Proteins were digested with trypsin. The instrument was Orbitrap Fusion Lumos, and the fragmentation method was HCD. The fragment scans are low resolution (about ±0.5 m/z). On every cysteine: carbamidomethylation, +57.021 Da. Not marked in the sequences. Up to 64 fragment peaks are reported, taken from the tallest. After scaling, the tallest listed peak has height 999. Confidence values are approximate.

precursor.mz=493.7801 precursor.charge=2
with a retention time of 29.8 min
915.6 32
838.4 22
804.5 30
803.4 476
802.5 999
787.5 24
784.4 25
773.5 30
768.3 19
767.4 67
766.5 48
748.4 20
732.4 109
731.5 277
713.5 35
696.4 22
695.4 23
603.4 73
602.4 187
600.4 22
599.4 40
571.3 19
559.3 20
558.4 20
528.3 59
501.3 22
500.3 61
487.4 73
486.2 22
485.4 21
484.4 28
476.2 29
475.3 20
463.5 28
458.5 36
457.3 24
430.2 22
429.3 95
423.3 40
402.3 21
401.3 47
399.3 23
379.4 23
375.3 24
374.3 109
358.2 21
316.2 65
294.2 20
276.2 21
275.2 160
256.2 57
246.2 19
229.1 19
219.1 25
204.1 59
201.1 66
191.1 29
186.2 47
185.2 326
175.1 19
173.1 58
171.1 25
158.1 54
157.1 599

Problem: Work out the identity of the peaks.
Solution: y2 = 204.1, y3 = 275.2, y4 = 374.3, y5 = 487.4, y6 = 602.4, y7 = 731.5, y8 = 802.5, y9 = 915.6, b2 = 185.2, b3 = 256.2, b5 = 500.3, y7-H2O = 713.5, y8-H2O = 784.4, a2 = 157.1, y4 iso1 = 375.3, b5 iso1 = 501.3, y6 iso1 = 603.4, y7 iso1 = 732.4, y8 iso1 = 803.4

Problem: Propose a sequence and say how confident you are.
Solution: ALAEDIVAGK (0.99)

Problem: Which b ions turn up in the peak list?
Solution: b2, b3 and b5.